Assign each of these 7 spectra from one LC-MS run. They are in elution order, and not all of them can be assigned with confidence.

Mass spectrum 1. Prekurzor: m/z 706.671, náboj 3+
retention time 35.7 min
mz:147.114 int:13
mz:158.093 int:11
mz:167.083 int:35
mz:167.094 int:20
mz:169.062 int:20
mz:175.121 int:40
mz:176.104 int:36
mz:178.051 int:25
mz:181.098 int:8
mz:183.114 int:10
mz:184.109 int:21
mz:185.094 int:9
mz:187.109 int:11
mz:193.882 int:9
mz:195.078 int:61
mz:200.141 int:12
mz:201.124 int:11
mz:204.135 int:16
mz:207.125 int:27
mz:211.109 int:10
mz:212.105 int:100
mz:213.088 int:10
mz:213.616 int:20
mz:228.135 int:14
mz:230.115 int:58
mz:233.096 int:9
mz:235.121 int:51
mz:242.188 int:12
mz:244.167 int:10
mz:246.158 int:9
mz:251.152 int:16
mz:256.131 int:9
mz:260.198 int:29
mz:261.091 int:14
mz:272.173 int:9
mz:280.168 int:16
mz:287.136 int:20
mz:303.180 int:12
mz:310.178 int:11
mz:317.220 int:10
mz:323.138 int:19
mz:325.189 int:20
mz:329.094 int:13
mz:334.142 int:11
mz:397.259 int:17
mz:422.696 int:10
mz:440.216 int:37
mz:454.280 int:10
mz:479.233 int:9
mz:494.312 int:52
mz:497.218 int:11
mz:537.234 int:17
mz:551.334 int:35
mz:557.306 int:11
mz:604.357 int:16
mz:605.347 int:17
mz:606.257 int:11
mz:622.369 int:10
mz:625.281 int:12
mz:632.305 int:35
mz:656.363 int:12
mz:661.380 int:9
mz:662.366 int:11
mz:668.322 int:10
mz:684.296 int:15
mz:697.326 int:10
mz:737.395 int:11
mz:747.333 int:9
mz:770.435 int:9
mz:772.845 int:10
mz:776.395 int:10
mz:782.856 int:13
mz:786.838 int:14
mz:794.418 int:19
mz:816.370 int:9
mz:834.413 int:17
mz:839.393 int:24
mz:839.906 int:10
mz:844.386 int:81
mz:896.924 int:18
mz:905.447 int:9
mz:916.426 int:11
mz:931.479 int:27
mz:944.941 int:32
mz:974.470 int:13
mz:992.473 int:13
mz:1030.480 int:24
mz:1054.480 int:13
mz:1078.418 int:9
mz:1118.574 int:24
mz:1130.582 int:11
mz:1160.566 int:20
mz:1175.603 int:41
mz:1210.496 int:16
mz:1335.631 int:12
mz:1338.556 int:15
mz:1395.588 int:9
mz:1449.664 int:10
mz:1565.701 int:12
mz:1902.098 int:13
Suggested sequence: TQPNLDNC(+57.02)PFH(+57.02)DQPHLK (prob. 40%) or TQPNLDNC(+57.02)PFHD(+57.02)QPHLK (prob. 30%) or TQPNLDNC(+57.02)PFHDQPH(+57.02)LK (prob. 5%) or something unlisted (prob. 25%)
The doubt is over which residue is modified.
Matched peaks, assuming the first:
m/z 147.114: y1
m/z 212.105: b2-H2O
m/z 213.088: b2-NH3
m/z 230.115: b2
m/z 242.188: y2-H2O
m/z 260.198: y2
m/z 303.180: y5-NH3++
m/z 325.189: int PNL
m/z 397.259: y3
m/z 440.216: int PNLD
m/z 494.312: y4
m/z 605.347: y5-NH3
m/z 622.369: y5
m/z 668.322: y10++
m/z 737.395: y6
m/z 782.856: y12++
m/z 839.393: y13++
m/z 931.479: y7
m/z 944.941: y15++
m/z 1175.603: y9
m/z 1335.631: y10
m/z 1449.664: y11

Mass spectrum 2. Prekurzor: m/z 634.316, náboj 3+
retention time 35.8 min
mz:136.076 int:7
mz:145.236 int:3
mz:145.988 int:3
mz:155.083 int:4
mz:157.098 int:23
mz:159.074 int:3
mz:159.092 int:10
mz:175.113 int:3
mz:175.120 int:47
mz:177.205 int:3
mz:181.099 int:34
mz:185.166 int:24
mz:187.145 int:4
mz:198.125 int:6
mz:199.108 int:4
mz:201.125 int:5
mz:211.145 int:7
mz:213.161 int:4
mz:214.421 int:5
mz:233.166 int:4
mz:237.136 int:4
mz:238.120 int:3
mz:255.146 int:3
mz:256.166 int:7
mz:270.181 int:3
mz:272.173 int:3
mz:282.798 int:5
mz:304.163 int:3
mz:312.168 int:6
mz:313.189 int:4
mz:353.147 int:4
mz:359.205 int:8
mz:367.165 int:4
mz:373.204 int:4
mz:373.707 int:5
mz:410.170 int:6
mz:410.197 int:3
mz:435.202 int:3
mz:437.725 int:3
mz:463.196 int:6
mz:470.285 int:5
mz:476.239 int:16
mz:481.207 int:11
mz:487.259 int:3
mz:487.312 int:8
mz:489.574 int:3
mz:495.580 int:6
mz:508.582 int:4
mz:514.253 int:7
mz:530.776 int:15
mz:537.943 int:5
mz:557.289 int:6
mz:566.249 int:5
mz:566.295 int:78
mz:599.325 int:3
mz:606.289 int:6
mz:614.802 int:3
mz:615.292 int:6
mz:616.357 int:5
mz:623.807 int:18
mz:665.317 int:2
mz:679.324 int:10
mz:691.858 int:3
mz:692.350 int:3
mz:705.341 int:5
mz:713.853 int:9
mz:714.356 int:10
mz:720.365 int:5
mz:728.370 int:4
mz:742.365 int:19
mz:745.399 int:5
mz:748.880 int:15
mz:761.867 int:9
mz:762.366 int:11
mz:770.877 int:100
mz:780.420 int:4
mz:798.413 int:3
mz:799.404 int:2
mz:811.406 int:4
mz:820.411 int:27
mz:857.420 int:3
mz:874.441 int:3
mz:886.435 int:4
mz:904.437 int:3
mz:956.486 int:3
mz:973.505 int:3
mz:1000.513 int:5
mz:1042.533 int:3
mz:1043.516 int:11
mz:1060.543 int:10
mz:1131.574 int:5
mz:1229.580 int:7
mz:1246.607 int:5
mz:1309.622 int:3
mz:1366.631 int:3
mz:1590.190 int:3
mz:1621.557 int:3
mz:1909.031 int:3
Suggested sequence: not identified

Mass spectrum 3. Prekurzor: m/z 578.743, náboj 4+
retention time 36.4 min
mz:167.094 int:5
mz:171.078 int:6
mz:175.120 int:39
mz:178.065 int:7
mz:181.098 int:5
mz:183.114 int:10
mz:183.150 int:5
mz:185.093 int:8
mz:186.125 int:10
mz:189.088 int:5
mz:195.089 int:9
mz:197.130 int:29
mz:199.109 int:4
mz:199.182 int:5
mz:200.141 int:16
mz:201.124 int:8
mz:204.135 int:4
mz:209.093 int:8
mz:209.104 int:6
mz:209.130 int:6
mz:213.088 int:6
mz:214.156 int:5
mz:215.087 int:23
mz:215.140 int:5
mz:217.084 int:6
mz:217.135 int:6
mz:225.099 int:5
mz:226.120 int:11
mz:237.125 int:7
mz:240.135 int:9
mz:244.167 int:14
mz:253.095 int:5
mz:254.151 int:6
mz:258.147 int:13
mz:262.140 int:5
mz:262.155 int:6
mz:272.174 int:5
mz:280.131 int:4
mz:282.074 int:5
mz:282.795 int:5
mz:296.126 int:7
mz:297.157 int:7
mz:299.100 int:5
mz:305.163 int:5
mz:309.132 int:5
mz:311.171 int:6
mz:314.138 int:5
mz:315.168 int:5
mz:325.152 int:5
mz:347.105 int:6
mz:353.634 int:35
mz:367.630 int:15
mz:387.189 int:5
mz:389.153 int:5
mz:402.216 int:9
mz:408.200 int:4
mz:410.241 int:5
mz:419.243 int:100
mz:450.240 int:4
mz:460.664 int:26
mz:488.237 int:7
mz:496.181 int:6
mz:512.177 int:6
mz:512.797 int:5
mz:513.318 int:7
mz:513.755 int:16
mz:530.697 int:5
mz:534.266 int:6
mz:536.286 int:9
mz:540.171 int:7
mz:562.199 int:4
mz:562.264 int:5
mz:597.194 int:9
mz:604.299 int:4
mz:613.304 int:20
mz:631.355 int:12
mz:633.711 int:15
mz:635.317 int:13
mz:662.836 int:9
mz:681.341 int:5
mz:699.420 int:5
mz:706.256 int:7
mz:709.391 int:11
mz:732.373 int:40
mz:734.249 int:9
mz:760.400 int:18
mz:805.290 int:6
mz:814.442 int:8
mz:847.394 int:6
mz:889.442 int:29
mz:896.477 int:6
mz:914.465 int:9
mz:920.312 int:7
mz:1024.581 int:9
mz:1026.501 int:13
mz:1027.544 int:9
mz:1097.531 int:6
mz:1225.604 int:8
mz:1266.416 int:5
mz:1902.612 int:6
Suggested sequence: C(+39.99)VC(+57.02)HGHADAC(+57.02)DAKDPTDPFR (prob. 70%) or something unlisted (prob. 30%)
Matched peaks:
m/z 175.120: y1
m/z 215.087: a2
m/z 296.126: int DPT-H2O
m/z 299.100: b5++
m/z 305.163: y2-NH3
m/z 314.138: int DPT
m/z 315.168: int DAK
m/z 347.105: int DAC(+57.02)
m/z 367.630: b6++
m/z 402.216: y3-NH3
m/z 419.243: y3
m/z 460.664: b8++
m/z 496.181: b9++
m/z 512.177: a4
m/z 534.266: y4
m/z 540.171: b4
m/z 597.194: b5
m/z 633.711: b11++
m/z 635.317: y5
m/z 706.256: a6
m/z 732.373: y6
m/z 734.249: b6
m/z 805.290: b7
m/z 847.394: y7
m/z 920.312: b8
m/z 1266.416: b11

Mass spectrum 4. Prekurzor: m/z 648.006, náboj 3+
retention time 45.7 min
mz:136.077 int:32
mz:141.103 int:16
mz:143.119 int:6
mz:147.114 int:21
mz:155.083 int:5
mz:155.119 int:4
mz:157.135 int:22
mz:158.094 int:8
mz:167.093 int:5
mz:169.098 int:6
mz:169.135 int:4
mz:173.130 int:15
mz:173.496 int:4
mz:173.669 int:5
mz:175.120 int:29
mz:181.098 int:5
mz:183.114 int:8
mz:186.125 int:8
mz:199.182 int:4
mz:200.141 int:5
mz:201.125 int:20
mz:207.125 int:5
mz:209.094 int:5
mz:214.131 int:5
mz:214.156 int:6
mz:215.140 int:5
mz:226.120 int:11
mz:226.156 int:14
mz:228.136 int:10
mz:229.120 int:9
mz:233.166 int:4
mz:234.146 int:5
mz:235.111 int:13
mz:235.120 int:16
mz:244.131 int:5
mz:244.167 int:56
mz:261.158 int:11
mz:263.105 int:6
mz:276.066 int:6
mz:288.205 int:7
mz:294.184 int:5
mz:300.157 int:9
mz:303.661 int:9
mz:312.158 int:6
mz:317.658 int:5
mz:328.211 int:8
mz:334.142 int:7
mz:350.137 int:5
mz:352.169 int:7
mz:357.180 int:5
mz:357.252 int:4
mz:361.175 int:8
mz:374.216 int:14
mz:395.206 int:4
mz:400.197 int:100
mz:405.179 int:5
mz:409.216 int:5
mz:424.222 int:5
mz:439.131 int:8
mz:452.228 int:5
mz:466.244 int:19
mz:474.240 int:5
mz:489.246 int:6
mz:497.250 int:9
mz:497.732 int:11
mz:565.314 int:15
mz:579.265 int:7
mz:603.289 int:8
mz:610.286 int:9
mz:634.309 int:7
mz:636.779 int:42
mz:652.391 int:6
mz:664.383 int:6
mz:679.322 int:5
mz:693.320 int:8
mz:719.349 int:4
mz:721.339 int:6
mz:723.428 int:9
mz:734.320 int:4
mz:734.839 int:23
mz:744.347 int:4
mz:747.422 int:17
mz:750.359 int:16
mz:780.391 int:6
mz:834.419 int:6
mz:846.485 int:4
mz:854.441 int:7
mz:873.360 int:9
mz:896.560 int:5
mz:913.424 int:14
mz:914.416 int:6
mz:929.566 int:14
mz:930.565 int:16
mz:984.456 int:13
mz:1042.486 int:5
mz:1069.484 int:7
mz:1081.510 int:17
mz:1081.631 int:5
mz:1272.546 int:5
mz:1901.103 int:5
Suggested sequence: GRADPHSLC(+57.02)YDITVIPK (prob. 99%)
Cleavages seen: 13 of 16 | Protein: UL16-binding protein 2 (ULBP2, Q9BZM5)
Matched peaks:
m/z 136.077: immonium Y
m/z 147.114: y1
m/z 214.131: b2
m/z 226.156: y2-H2O
m/z 244.167: y2
m/z 317.658: b6++
m/z 352.169: b7-H2O++
m/z 357.252: y3
m/z 361.175: b7++
m/z 400.197: b4
m/z 439.131: int C(+57.02)YD
m/z 497.250: b5
m/z 497.732: b9++
m/z 579.265: b10++
m/z 634.309: b6
m/z 636.779: b11++
m/z 693.320: b12++
m/z 721.339: b7
m/z 734.839: b13-H2O++
m/z 834.419: b8
m/z 1272.546: b11

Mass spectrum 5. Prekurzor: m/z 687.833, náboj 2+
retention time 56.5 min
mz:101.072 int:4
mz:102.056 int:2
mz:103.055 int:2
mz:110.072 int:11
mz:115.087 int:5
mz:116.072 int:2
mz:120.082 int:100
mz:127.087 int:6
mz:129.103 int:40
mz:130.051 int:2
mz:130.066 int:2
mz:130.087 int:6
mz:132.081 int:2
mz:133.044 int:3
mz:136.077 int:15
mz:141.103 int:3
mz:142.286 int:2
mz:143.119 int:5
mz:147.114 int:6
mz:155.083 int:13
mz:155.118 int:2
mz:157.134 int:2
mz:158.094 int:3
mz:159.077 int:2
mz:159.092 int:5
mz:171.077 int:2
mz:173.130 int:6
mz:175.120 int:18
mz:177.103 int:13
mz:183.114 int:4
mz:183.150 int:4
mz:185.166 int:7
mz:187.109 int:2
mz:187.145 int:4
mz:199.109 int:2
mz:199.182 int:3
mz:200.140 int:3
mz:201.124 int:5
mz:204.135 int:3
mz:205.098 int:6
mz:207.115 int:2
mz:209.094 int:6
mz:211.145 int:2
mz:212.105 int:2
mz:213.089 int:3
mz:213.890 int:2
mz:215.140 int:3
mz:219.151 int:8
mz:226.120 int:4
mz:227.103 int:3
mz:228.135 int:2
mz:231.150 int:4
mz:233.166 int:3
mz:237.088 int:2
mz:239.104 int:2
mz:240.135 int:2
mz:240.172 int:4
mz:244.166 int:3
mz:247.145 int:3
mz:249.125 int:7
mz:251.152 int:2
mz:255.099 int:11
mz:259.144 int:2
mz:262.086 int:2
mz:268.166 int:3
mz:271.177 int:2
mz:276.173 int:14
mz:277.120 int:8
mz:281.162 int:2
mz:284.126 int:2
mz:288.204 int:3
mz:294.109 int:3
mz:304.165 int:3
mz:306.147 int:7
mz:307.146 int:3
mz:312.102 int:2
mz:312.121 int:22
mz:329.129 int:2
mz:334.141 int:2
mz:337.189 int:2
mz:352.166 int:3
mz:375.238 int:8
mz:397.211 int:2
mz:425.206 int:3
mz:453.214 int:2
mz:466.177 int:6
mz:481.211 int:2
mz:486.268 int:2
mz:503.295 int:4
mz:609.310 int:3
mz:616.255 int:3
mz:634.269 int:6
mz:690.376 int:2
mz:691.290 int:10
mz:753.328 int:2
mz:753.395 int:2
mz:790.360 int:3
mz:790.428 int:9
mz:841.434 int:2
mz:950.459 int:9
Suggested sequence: (+27.99)-EPGLC(+57.02)TWQSLR (prob. 85%) or something unlisted (prob. 15%)
Cleavages seen: 9 of 10 | Protein: Metalloproteinase inhibitor 1 (TIMP1, P01033)
Matched peaks:
m/z 101.072: immonium Q
m/z 102.056: immonium E
m/z 130.051: a1
m/z 133.044: immonium C(cam)
m/z 158.094: y1-NH3
m/z 159.092: immonium W
m/z 175.120: y1
m/z 227.103: a2
m/z 237.088: b2-H2O
m/z 255.099: b2
m/z 268.166: int PGL
m/z 271.177: y2-NH3
m/z 284.126: a3
m/z 288.204: y2
m/z 294.109: b3-H2O
m/z 312.121: b3
m/z 375.238: y3
m/z 397.211: a4
m/z 425.206: b4
m/z 486.268: y4-NH3
m/z 503.295: y4
m/z 609.310: y10++
m/z 790.428: y6
m/z 950.459: y7

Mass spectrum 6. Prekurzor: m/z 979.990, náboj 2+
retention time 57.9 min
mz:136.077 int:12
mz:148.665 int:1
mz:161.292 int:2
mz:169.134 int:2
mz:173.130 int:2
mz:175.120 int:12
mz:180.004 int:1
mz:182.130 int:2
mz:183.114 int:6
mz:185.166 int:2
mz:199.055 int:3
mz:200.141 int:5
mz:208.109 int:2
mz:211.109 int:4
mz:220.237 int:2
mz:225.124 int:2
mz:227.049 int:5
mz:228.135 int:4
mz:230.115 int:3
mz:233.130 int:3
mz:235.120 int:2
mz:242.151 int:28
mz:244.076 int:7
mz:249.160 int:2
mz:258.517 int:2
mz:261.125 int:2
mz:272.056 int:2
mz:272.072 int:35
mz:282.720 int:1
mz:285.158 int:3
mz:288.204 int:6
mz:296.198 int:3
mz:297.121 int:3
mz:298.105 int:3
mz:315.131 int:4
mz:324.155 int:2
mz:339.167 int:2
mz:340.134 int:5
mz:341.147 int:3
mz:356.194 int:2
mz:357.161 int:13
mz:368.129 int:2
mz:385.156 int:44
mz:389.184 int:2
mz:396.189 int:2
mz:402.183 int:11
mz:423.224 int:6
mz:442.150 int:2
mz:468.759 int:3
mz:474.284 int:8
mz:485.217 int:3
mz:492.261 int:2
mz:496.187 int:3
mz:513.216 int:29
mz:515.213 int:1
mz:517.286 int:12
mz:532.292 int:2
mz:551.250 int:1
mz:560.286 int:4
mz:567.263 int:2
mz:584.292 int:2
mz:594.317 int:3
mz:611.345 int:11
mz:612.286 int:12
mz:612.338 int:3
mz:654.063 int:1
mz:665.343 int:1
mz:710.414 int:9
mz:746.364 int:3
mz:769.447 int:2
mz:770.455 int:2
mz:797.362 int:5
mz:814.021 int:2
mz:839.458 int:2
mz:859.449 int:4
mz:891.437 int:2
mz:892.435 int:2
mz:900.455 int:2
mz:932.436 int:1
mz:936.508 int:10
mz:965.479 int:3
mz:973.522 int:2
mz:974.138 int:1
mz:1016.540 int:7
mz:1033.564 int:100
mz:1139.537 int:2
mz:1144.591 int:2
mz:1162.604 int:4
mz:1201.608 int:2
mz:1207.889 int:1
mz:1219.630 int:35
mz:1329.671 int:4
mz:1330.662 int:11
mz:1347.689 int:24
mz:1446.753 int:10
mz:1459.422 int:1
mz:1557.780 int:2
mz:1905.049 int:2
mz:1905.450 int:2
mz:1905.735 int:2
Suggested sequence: C(+57.02)Q(-17.03)LQVQGEPPEVHWLR (prob. 75%) or something unlisted (prob. 25%)
Matched peaks:
m/z 175.120: y1
m/z 200.141: int QV-CO
m/z 225.124: int Q(-17.03)L
m/z 228.135: int QV
m/z 242.151: int LQ
m/z 244.076: a2
m/z 272.072: b2
m/z 285.158: int VQG
m/z 288.204: y2
m/z 297.121: int QGE-H2O
m/z 315.131: int QGE
m/z 324.155: int EPP
m/z 356.194: int QVQ
m/z 357.161: a3
m/z 368.129: b3-NH3
m/z 385.156: b3
m/z 423.224: int PPEV
m/z 474.284: y3
m/z 485.217: a4
m/z 496.187: b4-NH3
m/z 513.216: b4
m/z 517.286: y8++
m/z 560.286: int PPEVH
m/z 584.292: a5
m/z 594.317: y4-NH3
m/z 611.345: y4
m/z 612.286: b5
m/z 665.343: y11-H2O++
m/z 710.414: y5
m/z 746.364: int PPEVHW
m/z 797.362: b7
m/z 839.458: y6
m/z 936.508: y7
m/z 1016.540: y8-NH3
m/z 1033.564: y8
m/z 1144.591: y9-H2O
m/z 1162.604: y9
m/z 1201.608: y10-H2O
m/z 1219.630: y10
m/z 1329.671: y11-H2O
m/z 1330.662: y11-NH3
m/z 1347.689: y11
m/z 1446.753: y12
m/z 1557.780: y13-NH3

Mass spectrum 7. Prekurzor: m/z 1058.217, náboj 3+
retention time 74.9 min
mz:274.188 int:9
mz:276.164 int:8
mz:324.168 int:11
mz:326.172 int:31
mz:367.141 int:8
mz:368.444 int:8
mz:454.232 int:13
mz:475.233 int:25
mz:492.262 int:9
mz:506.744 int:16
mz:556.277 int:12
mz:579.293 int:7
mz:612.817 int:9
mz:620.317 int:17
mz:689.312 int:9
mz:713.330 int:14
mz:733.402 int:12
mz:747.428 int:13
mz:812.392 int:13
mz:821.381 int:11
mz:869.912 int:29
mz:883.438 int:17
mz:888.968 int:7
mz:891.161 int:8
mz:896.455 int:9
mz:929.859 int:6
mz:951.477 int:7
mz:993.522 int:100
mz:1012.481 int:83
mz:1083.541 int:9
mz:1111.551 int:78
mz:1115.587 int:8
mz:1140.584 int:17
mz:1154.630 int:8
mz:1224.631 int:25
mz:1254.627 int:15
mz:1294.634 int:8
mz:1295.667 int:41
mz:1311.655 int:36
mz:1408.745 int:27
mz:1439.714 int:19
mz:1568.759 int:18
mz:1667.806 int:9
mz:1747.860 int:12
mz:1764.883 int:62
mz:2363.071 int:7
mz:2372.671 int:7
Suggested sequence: SVHPYEVAEVIALPVEQGNFPYLQW(+31.99)VR (prob. 90%)
Cleavages seen: 21 of 26 | Protein: Protein CutA (CUTA, O60888)
Matched peaks:
m/z 274.188: y2
m/z 324.168: b3
m/z 326.172: int PVE
m/z 454.232: int PVEQ
m/z 475.233: y3-NH3
m/z 492.262: y3
m/z 506.744: b9++
m/z 556.277: b10++
m/z 612.817: b11++
m/z 620.317: y4
m/z 689.312: int PYEVAE
m/z 713.330: b6
m/z 733.402: y5
m/z 812.392: b7
m/z 883.438: b8
m/z 896.455: y6
m/z 951.477: b18-NH3++
m/z 993.522: y7
m/z 1012.481: b9
m/z 1111.551: b10
m/z 1140.584: y8
m/z 1224.631: b11
m/z 1254.627: y9
m/z 1294.634: y10-NH3
m/z 1295.667: b12
m/z 1311.655: y10
m/z 1408.745: b13
m/z 1439.714: y11
m/z 1568.759: y12
m/z 1667.806: y13
m/z 1747.860: y14-NH3
m/z 1764.883: y14

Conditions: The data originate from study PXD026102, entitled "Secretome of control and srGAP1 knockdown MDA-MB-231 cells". The biological source of the sample is Homo sapiens. The sample: strain: MDA-MB-231; material: conditioned medium (secretome); health: breast cancer; time: 48 h conditioning. Enzyme used for proteolysis: trypsin. MS instrument: Q Exactive HF.